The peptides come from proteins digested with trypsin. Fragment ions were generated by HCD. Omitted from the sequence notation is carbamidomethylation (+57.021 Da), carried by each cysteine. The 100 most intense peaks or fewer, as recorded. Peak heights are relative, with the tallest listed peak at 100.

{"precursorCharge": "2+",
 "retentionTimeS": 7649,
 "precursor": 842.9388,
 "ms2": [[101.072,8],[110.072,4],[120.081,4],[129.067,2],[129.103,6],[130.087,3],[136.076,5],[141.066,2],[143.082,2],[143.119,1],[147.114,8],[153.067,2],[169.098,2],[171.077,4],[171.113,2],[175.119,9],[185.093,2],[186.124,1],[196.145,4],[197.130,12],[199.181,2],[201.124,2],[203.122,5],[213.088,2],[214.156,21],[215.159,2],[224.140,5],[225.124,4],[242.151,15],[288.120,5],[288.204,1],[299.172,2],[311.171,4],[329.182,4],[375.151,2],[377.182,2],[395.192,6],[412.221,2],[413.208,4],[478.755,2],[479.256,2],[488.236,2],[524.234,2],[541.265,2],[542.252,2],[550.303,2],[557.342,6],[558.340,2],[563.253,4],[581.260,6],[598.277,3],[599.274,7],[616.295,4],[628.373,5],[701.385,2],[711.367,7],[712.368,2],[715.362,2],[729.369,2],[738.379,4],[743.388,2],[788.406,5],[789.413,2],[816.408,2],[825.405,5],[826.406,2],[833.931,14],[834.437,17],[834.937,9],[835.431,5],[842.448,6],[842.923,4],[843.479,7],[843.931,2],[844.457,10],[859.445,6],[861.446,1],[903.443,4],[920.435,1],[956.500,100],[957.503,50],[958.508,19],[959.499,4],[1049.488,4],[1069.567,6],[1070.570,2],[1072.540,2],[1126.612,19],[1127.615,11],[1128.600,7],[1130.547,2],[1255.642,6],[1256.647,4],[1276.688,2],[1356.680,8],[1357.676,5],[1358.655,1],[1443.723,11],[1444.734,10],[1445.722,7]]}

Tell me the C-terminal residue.
Arginine [R].

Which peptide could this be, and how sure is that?
QLSTEGLPACAPSVVR
How sure: 0.99

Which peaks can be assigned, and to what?
y1 175.119 | y5 557.342 | y6 628.373 | y7 788.406 | y8 859.445 | y9 956.500 | y9^2 478.755 | y10 1069.567 | y11 1126.612 | y12 1255.642 | y13 1356.680 | y14 1443.723 | b2 242.151 | b3 329.182 | b6 616.295 | b7 729.369 | b2-H2O 224.140 | b2-NH3 225.124 | b3-H2O 311.171 | b4-H2O 412.221 | b4-NH3 413.208 | b5-H2O 541.265 | b5-NH3 542.252 | b6-H2O 598.277 | b6-NH3 599.274 | b7-H2O 711.367 | a1 101.072 | a2 214.156 | a7 701.385 | p-H2O^2 833.931 | p-NH3^2 834.437 | int GL-CO 143.119 | int PA 169.098 | int GL 171.113 | int PS 185.093 | int LS 201.124 | int TEG 288.120 | int STEG 375.151 | a2 iso1 215.159 | b7-H2O iso1 712.368 | y7 iso1 789.413 | p-NH3^2 iso1 834.937 | y9 iso1 957.503 | y9 iso2 958.508 | y10 iso1 1070.570 | y11 iso1 1127.615 | y12 iso1 1256.647 | y13 iso1 1357.676 | y14 iso1 1444.734

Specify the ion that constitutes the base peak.
The ion y9 accounts for m/z 956.500: the last 9 residues (PACAPSVVR), charge 1+.

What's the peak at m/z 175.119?
The annotation at m/z 175.119 is y1, which stands for the last residue (R), charge 1+.

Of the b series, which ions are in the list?
b2, b3, b6 and b7.

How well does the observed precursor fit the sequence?
Since the calculated m/z is 842.9380, the error works out to +1.0 ppm.